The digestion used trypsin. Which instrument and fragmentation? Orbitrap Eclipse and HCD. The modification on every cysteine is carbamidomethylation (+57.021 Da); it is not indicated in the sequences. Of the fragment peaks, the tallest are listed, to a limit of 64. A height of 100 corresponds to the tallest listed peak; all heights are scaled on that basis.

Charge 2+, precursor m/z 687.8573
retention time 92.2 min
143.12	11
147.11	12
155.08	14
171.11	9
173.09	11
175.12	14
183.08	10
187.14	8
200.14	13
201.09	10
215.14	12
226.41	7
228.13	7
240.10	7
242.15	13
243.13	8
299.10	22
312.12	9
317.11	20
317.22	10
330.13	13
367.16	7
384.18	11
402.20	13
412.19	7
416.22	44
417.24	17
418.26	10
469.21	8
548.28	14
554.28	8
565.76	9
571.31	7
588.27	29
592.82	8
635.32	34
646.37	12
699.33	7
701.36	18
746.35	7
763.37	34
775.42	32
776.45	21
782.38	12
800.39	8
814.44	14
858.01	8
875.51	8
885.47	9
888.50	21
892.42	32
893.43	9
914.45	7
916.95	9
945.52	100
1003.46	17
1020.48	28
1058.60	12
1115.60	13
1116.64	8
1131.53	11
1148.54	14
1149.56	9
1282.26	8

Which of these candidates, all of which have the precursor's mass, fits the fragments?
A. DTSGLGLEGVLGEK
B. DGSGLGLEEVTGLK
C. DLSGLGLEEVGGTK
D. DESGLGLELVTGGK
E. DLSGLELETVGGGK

Candidate B: DGSGLGLEEVTGLK. Per candidate, the matched b and y ions number 1 for A, 9 for B, 2 for C, 2 for D and 2 for E.

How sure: secure
What each peak is: y9 at 945.52; y7 at 775.42; b4-18 at 299.10; y8 at 888.50; b4 at 317.11; y6 at 646.37; y1 at 147.11; y10 at 1058.60; y4 at 418.26; y3 at 317.22; y12-18^2 at 592.82; b6-18 at 469.21; int GLG at 228.13; b5-18 at 412.19
Likely co-fragmented peptide: EAELQQTLQQEQSMLER, 3+, precursor 687.67. Ions: y1 at 175.12; b2 at 201.09; b3 at 330.13; y3 at 417.24; y4 at 548.28; y5 at 635.32; b6 at 699.33; y6 at 763.37; y7 at 892.42; y8 at 1020.48; y9 at 1148.54